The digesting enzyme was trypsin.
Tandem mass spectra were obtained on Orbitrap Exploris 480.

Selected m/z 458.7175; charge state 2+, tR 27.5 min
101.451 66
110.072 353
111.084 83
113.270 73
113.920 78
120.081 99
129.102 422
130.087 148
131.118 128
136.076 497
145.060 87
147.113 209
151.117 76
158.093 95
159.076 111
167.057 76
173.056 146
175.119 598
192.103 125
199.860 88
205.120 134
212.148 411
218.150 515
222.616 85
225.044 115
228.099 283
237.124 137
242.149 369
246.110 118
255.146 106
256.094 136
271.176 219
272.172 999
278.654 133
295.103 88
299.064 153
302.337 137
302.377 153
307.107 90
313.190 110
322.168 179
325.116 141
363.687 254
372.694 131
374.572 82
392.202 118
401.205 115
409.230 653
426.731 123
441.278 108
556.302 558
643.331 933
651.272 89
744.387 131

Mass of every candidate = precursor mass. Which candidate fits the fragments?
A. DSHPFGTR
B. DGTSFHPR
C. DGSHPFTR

B

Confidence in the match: 99%
Annotation: 110.07: imm. H | 120.08: imm. F | 145.06: a2 | 158.09: y1-NH3 | 159.08: int. GT | 173.06: b2 | 175.12: y1 | 246.11: a3 | 255.15: y2-NH3 | 256.09: b3-H2O | 272.17: y2 | 278.65: y4 2+ | 322.17: y5 2+ | 363.69: y6-H2O 2+ | 372.69: y6 2+ | 392.20: y3-NH3 | 401.21: y7 2+ | 409.23: y3 | 556.30: y4 | 643.33: y5 | 744.39: y6